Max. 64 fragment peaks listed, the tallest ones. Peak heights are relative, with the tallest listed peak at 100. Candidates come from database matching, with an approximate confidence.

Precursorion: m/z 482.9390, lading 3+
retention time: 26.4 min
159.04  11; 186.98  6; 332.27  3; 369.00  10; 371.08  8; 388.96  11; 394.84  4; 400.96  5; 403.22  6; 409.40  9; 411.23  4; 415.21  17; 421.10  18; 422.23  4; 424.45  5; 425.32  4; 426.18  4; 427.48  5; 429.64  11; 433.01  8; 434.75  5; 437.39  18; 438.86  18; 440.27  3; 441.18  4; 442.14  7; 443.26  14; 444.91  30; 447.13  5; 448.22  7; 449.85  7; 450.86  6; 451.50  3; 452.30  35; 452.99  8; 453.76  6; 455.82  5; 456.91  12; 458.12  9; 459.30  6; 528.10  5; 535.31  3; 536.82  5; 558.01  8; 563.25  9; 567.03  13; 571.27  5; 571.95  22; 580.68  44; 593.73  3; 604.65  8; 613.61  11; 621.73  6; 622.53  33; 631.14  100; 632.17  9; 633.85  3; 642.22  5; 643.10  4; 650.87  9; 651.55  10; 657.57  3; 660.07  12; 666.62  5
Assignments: 580.68 = y10²⁺; 631.14 = y11²⁺; 421.10 = y11³⁺; 444.91 = y12³⁺; 186.98 = b2; 650.87 = b12²⁺; 159.04 = a2
Interpretation: DATSARIKKNTNK (99%)
Mods: none
Chemical formula: C59H107N21O21
Monoisotopic mass: 1445.7950 Da
Error: +0.1 ppm
Intensity explained: 31%
Cleavages seen: 4 of 12
Protein match: Large ribosomal subunit protein eL38A (rpl3801, Q9USR7)
Location: 19-31
Organism: Schizosaccharomyces pombe
Precursor neutral mass: 1445.795 Da
Order taken from the database: S4-N12

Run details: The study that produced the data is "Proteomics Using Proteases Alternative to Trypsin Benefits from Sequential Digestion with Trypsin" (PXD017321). The sample was obtained from Schizosaccharomyces pombe OY26. Experimental condition: strain: oy26; material: whole cell lysate; extract: in-gel digest with AspN. Proteins were digested with Asp-N. Instrument and fragmentation method: LTQ Orbitrap Elite, CID. Fragments were measured at unit resolution, so match them within 0.5 m/z.